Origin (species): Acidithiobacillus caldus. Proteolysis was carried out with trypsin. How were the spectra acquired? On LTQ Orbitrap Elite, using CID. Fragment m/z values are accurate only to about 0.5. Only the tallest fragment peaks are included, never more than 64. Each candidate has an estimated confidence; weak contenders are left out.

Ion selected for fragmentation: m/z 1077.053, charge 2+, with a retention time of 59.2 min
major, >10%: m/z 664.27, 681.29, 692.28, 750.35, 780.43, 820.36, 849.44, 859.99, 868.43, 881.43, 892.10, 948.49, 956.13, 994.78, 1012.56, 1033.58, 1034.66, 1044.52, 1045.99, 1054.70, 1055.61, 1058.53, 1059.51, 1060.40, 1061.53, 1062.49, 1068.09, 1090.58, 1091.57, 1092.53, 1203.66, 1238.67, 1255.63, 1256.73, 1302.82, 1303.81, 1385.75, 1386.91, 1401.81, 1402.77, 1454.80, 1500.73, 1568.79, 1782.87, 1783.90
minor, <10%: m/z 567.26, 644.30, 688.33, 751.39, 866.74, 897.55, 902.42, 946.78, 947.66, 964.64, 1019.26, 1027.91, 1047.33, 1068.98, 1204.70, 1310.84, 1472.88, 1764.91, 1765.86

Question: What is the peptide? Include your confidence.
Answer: ELKPGQDFFPLTVNYQEK 99%

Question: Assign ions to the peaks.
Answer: y4 567.26 | y5-NH3 664.27 | y5 681.29 | b7-H2O 750.35 | y6 780.43 | y7 881.43 | y15(2+) 892.10 | y16(2+) 956.13 | y17(2+) 1012.56 | b9-H2O 1044.52 | b9 1062.49 | prec-H2O(2+) 1068.09 | y9 1091.57 | y9+i 1092.53 | y10 1238.67 | b11-NH3 1255.63 | y11 1385.75 | y11+i 1386.91 | b13-H2O 1454.80 | b13 1472.88 | y12 1500.73 | b14-H2O 1568.79 | y15 1782.87 | y15+i 1783.90

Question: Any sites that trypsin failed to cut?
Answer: The peptide contains none.

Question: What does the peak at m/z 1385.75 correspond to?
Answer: The identity of the m/z 1385.75 peak is y11: the last 11 residues (FFPLTVNYQEK), charge 1+.

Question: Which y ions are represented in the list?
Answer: y4, y5, y6, y7, y9, y10, y11, y12, y15, y16 and y17.